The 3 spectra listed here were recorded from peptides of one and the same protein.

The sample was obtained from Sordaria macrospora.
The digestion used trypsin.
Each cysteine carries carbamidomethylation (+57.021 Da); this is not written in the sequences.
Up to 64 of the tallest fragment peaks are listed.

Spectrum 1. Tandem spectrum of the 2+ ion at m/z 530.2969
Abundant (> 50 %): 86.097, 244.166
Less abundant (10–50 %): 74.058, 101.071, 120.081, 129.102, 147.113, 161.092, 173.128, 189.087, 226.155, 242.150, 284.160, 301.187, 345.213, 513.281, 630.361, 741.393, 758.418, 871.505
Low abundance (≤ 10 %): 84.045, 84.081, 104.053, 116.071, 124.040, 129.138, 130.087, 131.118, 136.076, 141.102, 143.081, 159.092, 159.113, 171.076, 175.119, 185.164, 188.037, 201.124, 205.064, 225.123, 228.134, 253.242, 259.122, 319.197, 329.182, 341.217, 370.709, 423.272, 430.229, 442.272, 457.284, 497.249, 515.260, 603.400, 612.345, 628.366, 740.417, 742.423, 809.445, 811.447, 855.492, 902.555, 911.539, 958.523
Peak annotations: 84.045 = imm Q-NH3, 84.081 = imm K-NH3, 86.097 = imm L/I, 101.071 = imm Q, 129.102 = y1-H2O, 130.087 = y1-NH3, 147.113 = y1, 159.092 = imm W, 161.092 = a2, 171.076 = b2-H2O, 173.128 = internal-SL-CO, 189.087 = b2, 201.124 = internal-SL, 226.155 = y2-H2O, 228.134 = internal-QV, 242.150 = internal-LQ, 244.166 = y2, 284.160 = b3-H2O, 329.182 = internal-SLQ, 341.217 = internal-LQV, 345.213 = y3, 370.709 = y6-H2O++, 430.229 = b4, 513.281 = y4-H2O, 515.260 = internal-QVWT, 612.345 = y5-H2O, 630.361 = y5, 741.393 = y6-NH3, 758.418 = y6, 871.505 = y7
Proposed sequence: TSLQVWTPK
Match probability: 99%

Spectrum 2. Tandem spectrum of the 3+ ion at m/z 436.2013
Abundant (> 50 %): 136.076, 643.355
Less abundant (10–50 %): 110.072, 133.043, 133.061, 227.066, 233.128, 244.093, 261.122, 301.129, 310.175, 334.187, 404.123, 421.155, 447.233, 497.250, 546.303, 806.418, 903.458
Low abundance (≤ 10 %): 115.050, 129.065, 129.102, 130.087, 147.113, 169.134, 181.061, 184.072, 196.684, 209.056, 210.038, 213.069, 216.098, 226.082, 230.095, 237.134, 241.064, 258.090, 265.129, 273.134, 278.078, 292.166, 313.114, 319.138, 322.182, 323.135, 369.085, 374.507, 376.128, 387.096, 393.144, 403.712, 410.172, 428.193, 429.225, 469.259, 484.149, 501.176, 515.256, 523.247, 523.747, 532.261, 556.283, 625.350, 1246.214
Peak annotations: 110.072 = imm H, 129.102 = y1-H2O, 130.087 = y1-NH3, 133.043 = imm C(cam), 136.076 = imm Y, 147.113 = y1, 216.098 = a2, 226.082 = b2-H2O, 227.066 = b2-NH3, 230.095 = internal-CP-CO, 233.128 = internal-PY-CO, 237.134 = internal-VH, 244.093 = b2, 258.090 = internal-CP, 261.122 = internal-PY, 273.134 = internal-HY-CO, 292.166 = y2-H2O, 301.129 = internal-HY, 310.175 = y2, 322.182 = y5++, 334.187 = internal-PVH, 376.128 = a3, 387.096 = b3-NH3, 403.712 = y6++, 404.123 = b3, 421.155 = internal-CPY, 429.225 = y3-H2O, 447.233 = y3, 484.149 = b4-NH3, 497.250 = internal-YPVH, 501.176 = b4, 523.747 = y8-NH3++, 532.261 = y8++, 546.303 = y4, 643.355 = y5, 806.418 = y6
Proposed sequence: DQCPYPVHYK
Match probability: 99%

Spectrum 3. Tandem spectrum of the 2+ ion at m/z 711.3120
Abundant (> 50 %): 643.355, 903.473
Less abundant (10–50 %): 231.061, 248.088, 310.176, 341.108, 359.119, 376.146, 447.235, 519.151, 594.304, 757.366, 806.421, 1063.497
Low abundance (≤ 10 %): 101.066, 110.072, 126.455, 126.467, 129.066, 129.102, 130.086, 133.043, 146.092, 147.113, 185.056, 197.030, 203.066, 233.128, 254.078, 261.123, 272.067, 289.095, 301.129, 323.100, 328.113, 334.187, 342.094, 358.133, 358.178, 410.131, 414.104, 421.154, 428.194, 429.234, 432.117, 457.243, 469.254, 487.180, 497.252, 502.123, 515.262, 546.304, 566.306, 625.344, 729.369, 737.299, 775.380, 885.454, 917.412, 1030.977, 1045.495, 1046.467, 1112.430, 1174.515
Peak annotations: 110.072 = imm H, 129.102 = y1-H2O, 130.086 = y1-NH3, 133.043 = imm C(cam), 147.113 = y1, 203.066 = a2, 231.061 = b2, 233.128 = internal-PY-CO, 261.123 = internal-PY, 289.095 = internal-QC, 301.129 = internal-HY, 310.176 = y2, 334.187 = internal-PVH, 341.108 = b3-H2O, 342.094 = b3-NH3, 358.178 = internal-PYP, 359.119 = b3, 421.154 = internal-CPY, 447.235 = y3, 457.243 = internal-PYPV, 497.252 = internal-YPVH, 502.123 = b4-NH3, 519.151 = b4, 546.304 = y4, 594.304 = internal-PYPVH, 643.355 = y5, 757.366 = internal-PYPVHY, 806.421 = y6, 903.473 = y7, 1046.467 = y8-NH3, 1063.497 = y8
Proposed sequence: DDQCPYPVHYK
Match probability: 99%

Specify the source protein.
AA1-like domain-containing protein (SMACR_04579, A0A8S9A4B2).

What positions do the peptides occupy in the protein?
DDQCPYPVHYK (42-52), DQCPYPVHYK (43-52), TSLQVWTPK (54-62).

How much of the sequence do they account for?
They account for 20 of the protein's 188 residues (11%).